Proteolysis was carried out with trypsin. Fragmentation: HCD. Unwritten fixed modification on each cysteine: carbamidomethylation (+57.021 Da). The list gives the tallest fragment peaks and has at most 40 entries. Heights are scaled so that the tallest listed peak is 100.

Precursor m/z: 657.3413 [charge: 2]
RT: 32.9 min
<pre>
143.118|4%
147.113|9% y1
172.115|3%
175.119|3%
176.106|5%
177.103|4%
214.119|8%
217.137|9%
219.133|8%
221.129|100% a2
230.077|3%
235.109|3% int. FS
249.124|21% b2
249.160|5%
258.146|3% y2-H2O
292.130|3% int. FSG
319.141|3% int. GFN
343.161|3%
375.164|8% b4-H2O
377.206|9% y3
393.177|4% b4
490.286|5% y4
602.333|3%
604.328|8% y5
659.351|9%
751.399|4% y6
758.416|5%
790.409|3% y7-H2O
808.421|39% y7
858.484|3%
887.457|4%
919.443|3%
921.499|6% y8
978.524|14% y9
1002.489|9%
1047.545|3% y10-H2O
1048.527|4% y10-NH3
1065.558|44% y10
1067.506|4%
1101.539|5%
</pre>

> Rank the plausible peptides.
TFSGIGFNLTEK
Confidence: very high